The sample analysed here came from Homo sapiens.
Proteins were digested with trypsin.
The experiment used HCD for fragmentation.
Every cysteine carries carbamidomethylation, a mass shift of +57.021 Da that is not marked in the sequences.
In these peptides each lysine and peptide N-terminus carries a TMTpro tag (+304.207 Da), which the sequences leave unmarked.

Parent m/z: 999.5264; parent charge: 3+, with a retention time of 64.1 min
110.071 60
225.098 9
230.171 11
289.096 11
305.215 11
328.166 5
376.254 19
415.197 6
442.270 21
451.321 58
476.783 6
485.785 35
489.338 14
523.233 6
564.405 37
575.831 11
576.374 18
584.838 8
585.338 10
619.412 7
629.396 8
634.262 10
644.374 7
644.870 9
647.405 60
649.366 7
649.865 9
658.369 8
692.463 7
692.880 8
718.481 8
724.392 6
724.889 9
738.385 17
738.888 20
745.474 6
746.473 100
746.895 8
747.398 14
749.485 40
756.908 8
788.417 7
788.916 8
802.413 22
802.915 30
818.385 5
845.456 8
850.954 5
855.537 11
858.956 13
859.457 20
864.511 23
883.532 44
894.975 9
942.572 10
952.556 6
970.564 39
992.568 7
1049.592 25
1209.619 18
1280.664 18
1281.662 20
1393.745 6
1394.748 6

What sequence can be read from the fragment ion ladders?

The precursor appears at m/z 999.5264 with charge 3+; its neutral mass is 2995.557 Da.

y series (read from the C-terminus; start 19.018, water plus a proton):
y1 451.321: +432.303 = K(+304.21)
y2 564.405: +113.084 = L/I
y3 692.463: +128.058 = Q
y4 749.485: +57.022 = G
y5 864.511: +115.026 = D
y6 992.568: +128.057 = Q
y7 1049.592: +57.024 = G
y8 1209.619: +160.027 = C(+57.02)
y9 1280.664: +71.045 = A
y10 1393.745: +113.081 = L/I
From the last y ion to the whole peptide (MH+): 1602.82 = a gap, left open

b series, reading in from the N-terminus, initial value a proton (1.007):
b1 376.254: +375.247 = A with the terminal +304.21
b2 489.338: +113.084 = L/I
b3 576.374: +87.036 = S
b4 647.405: +71.031 = A
b5 746.473: +99.068 = V
b6 883.532: +137.059 = H
b7 970.564: +87.032 = S

The complement of y 1393.745 lies 633.26 from b 970.564: a gap, left open

That gives ALSAVHS[633.26]LACGQDGQLK; these steps do not settle the rest. L = Leu or Ile.

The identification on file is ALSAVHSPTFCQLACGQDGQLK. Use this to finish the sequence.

Gap 633.26 -> PTFC[Carbamidomethyl]Q (633.258)
The whole peptide comes to 2995.550 Da, against 2995.557 measured.

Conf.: very strong, 99%
Matched peaks: b5 (746.473), H immonium (110.071), b4 (647.405), y1 (451.321), b6 (883.532), y4 (749.485), b7 (970.564), y2 (564.405), b7²⁺ (485.785), b12²⁺ 13C (802.915), y7 (1049.592), y5 (864.511), b12²⁺ (802.413), b6²⁺ (442.270), b13²⁺ 13C (859.457), y9 13C (1281.662), b11²⁺ 13C (738.888), b1 (376.254), b3 (576.374), y9 (1280.664), y8 (1209.619), b11²⁺ (738.385), b2 (489.338), b13²⁺ (858.956), a6 (855.537), whole tag (305.215), b9-H2O²⁺ (575.831), internal-CQ (289.096), a7 (942.572), internal-PTFCQ (634.262), b9²⁺ 13C (585.338), b10-H2O²⁺ 13C (649.865), internal-HS (225.098), b9²⁺ (584.838), b4-H2O (629.396), a5 (718.481), b10²⁺ (658.369), b10-H2O²⁺ (649.366), y3 (692.463), a4 (619.412), y6 (992.568), y10 13C (1394.748), b7-H2O (952.556), y10 (1393.745), b7-H2O²⁺ (476.783)